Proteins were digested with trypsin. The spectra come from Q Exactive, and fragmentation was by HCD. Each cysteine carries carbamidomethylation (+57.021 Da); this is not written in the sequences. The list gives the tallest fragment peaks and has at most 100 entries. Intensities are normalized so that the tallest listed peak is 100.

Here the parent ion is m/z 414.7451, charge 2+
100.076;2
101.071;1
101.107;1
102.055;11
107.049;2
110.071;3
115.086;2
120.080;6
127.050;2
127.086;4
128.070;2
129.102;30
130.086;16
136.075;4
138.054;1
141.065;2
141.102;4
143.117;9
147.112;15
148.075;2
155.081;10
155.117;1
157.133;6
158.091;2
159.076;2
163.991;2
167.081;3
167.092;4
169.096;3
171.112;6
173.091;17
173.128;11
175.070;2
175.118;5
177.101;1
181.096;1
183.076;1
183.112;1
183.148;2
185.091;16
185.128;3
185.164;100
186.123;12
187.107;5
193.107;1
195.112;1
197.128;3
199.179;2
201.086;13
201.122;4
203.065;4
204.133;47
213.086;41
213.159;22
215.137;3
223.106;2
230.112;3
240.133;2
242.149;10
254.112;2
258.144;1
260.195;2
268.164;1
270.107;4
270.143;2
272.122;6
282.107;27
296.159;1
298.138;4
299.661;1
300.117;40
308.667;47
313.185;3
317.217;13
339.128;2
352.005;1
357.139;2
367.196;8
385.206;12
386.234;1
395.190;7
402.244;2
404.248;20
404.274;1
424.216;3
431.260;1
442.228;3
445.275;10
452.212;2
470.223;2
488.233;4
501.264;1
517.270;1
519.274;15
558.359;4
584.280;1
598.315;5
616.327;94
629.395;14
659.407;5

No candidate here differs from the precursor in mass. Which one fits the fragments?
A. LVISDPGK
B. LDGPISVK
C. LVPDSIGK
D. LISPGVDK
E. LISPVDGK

C = LVPDSIGK. The b and y ion matches total 5 for A, 1 for B, 8 for C, 2 for D and 3 for E.

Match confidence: near certain
Explained peaks: a2 (185.164), y6 (616.327), y2 (204.133), y6^2+ (308.667), internal-PD (213.086), internal-PDS (300.117), y1-H2O (129.102), internal-PDS-H2O (282.107), b2 (213.159), y4 (404.248), y1-NH3 (130.086), internal-PD-CO (185.091), y1 (147.112), y5 (519.274), y3 (317.217), y2-H2O (186.123), internal-SI-CO (173.128), internal-IG-CO (143.117), internal-IG (171.112), y2-NH3 (187.107), y6-H2O (598.315), internal-SI (201.122), internal-DS (203.065), internal-VP (197.128), internal-DS-CO (175.070), internal-PDSIG (470.223), internal-SIG-H2O (240.133), internal-SI-H2O (183.112), y4-H2O (386.234), y5-H2O (501.264), internal-SIG (258.144), y6-H2O^2+ (299.661), imm K (101.107)